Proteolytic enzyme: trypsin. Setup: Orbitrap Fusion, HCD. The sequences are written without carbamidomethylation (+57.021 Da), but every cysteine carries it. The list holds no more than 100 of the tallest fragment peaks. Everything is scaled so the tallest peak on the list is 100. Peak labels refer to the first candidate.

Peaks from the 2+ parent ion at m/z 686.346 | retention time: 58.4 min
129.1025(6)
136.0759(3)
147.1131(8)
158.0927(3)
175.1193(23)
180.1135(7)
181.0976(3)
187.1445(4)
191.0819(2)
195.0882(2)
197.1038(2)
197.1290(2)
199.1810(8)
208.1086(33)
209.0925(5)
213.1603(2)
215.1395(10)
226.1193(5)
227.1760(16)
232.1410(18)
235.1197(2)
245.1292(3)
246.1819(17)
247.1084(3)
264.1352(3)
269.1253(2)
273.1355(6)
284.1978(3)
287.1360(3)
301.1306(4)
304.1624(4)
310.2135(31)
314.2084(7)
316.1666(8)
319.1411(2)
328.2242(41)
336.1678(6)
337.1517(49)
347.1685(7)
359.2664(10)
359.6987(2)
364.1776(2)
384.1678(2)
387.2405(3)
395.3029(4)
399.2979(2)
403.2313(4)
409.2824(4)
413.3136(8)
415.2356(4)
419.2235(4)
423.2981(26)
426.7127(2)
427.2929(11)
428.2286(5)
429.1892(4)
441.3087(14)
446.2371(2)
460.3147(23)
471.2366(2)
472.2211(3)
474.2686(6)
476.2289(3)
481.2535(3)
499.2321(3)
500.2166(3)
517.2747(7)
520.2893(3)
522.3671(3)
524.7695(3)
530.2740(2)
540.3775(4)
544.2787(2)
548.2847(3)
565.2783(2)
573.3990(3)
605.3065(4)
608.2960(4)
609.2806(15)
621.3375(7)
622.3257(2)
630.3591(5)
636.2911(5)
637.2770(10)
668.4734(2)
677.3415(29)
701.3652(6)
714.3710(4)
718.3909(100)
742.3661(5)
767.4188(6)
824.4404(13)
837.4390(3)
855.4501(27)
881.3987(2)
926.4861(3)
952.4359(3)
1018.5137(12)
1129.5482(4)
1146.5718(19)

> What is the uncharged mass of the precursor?
1370.677 Da. Working: subtract the proton mass 1.00728 from the m/z, then multiply by 2.

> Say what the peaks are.
136.0759 -> imm Y, 158.0927 -> y1-NH3, 175.1193 -> y1, 208.1086 -> b2-H2O, 209.0925 -> b2-NH3, 226.1193 -> b2, 235.1197 -> int. HP, 245.1292 -> int. PF, 273.1355 -> int. YH-CO, 287.1360 -> y2-NH3, 301.1306 -> int. YH, 304.1624 -> y2, 316.1666 -> int. PFA, 319.1411 -> b5-NH3^2+, 336.1678 -> b3-H2O, 337.1517 -> b3-NH3, 359.6987 -> y6^2+, 403.2313 -> y3, 415.2356 -> int. PFAV, 419.2235 -> y7-H2O^2+, 428.2286 -> y7^2+, 429.1892 -> int. QYH, 474.2686 -> y4, 476.2289 -> b8-H2O^2+, 499.2321 -> b4-H2O, 500.2166 -> b4-NH3, 544.2787 -> int. PFAVE, 565.2783 -> y9-NH3^2+, 621.3375 -> y5, 636.2911 -> b5-H2O, 637.2770 -> b5-NH3, 677.3415 -> precursor-H2O^2+, 701.3652 -> y6-NH3, 718.3909 -> y6, 837.4390 -> y7-H2O, 855.4501 -> y7, 881.3987 -> b7-NH3, 952.4359 -> b8-NH3, 1018.5137 -> y8, 1129.5482 -> y9-NH3, 1146.5718 -> y9

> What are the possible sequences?
QPQYHPFAVER
Probability: 0.99
Other possibilities: none close

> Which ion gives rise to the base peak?
m/z 718.3909 is y6: the last 6 residues (PFAVER), charge 1+.